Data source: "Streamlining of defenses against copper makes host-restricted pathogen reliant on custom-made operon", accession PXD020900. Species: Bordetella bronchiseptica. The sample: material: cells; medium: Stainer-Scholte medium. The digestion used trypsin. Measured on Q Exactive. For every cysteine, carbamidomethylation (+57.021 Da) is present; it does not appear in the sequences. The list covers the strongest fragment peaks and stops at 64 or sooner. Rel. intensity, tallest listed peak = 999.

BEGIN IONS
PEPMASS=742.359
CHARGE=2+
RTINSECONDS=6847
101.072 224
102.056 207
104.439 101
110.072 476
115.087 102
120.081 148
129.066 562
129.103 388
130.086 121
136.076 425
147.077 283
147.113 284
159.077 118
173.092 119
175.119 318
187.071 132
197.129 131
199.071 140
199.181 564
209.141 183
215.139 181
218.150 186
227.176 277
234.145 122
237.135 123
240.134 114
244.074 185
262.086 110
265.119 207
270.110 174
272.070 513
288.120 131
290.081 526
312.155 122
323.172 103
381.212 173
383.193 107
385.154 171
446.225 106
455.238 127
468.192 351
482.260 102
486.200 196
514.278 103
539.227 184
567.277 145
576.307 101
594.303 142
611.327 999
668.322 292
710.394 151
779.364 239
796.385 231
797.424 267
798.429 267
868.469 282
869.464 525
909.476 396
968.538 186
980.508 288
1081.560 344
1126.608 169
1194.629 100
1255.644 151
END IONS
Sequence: ECLTAIQTGEYAK
ID confidence: 99%
Modifications: only the fixed ones; Elemental formula: C63H102N16O23S; Calculated mass: 1482.7024 Da; Intensity explained: 41%; Cleavages seen: 10 of 12; Taxon: Bordetella bronchiseptica; Neutral mass: 1482.703 Da
Peak assignments:
101.072 → Q immonium
102.056 → a1
129.103 → y1-H2O
130.086 → y1-NH3
136.076 → Y immonium
147.113 → y1
218.150 → y2
262.086 → a2
270.110 → int(TGE-H2O)
272.070 → b2-H2O
288.120 → int(TGE)
290.081 → b2
381.212 → y3
385.154 → b3-H2O
446.225 → y8-H2O++
455.238 → y8++
486.200 → b4-H2O
567.277 → y5
668.322 → y6
779.364 → y7-NH3
796.385 → y7
909.476 → y8
980.508 → y9
1081.560 → y10
1194.629 → y11
Probable second peptide in the scan: LIEGTVASVPPQGGR (2+, m/z 740.91): y1 175.119, b2 227.176, y5 514.278, y6 611.327, y7 710.394, y8 797.424, y9 868.469